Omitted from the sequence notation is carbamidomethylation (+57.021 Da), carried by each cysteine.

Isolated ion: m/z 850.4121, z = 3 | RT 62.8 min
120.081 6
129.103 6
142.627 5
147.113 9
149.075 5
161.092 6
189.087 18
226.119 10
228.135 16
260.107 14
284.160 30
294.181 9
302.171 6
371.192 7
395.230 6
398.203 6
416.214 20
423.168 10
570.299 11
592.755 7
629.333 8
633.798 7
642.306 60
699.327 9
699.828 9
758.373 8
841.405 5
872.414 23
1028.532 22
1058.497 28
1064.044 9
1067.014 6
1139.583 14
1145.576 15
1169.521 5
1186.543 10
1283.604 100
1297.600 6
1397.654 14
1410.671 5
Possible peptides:
1. MQYAPNTQVEILPQGHESPIFK and a sodium ion in place of a proton (+21.982 Da), position not fixed by the fragments 40%
Precursor neutral mass: 2548.214 Da
Ions assigned:
- 120.081: imm(F)
- 129.103: y1-H2O
- 147.113: y1
- 260.107: b2
- 294.181: y2
- 423.168: b3
- 570.299: y10^2+
- 1028.532: y18^2+
- 1064.044: y19^2+
- 1139.583: y10
- 1145.576: y20^2+
- 1297.600: b11
- 1410.671: b12

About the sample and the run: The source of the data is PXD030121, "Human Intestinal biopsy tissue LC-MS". Source organism: Homo sapiens. Recorded for this sample: material: colon biopsy tissue; clinical group: severe ulcerative colitis; treatment: none (no infliximab history). Digested with trypsin. MS2 spectra: HCD, acquired on Orbitrap Exploris 480.